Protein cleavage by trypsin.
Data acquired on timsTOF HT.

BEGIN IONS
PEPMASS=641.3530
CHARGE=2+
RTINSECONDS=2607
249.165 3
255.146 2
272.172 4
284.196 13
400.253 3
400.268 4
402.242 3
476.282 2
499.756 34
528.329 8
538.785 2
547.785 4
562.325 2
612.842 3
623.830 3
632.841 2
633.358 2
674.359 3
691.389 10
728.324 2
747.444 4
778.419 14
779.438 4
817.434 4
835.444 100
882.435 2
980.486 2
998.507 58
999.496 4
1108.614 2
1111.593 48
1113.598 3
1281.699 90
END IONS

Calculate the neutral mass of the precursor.
From (m/z − 1.00728) × 2 we get 1280.691 Da.

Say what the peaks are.
272.172 y2 +PR
400.268 y3 +K
528.329 y4 +Q
691.389 y5 +Y
778.419 y6 +S
835.444 y7 +G
998.507 y8 +Y
499.756 y8²⁺
1111.593 y9 +L
612.842 y10²⁺ +L
284.196 b3 +GLL
882.435 b8
255.146 y2-NH3
674.359 y5-NH3
817.434 y7-H2O
547.785 y9-NH3²⁺
632.841 precursor-NH3²⁺
1281.699 precursor

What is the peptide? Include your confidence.
GLLYGSYQKPR
Estimated confidence: 99%

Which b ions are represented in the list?
b3 and b8.